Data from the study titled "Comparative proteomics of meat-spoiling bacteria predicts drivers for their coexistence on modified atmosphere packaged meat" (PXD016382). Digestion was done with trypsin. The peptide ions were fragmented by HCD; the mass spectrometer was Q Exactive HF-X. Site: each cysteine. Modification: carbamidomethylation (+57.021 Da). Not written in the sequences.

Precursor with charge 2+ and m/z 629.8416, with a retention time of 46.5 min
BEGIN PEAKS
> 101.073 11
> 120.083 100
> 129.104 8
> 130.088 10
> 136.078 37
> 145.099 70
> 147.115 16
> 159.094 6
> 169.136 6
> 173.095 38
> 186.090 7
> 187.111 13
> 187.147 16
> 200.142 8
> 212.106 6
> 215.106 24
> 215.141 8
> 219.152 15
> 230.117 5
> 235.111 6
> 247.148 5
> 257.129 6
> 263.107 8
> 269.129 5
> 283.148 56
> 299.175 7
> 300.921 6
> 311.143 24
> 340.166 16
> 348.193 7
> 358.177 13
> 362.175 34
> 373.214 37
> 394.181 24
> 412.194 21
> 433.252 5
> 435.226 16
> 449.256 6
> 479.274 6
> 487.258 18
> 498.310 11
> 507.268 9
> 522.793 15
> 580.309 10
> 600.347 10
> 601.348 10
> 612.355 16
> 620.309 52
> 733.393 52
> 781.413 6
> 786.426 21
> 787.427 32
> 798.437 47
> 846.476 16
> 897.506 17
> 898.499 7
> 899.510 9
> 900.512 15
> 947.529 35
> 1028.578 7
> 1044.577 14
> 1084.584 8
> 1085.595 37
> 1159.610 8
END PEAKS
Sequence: VDFVWNHTIK
Probability: 99%
Error: +14.3 ppm | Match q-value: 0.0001 | Source protein: Thioredoxin reductase (trxB, A0A1D2LGG2) | Species: Brochothrix thermosphacta | Measured neutral mass: 1257.669 Da
Fragment assignments:
147.115  y(1)
498.310  y(4)
612.355  y(5)
798.437  y(6)
897.506  y(7)
449.256  y(7)^2
1044.577  y(8)
522.793  y(8)^2
1159.610  y(9)
580.309  y(9)^2
215.106  b(2)
362.175  b(3)
129.104  y(1)-H2O
130.088  y(1)-NH3
781.413  y(6)-NH3
187.111  a(2)
120.083  immonium F
159.094  immonium W
Likely also present: TAGGAIWLNPEK, 2+, precursor 628.85. Ions: b(2) 173.095, b(3) 230.117, b(5) 358.177, y(3) 373.214, y(4) 487.258, y(5) 600.347, y(6) 786.426, y(7) 899.510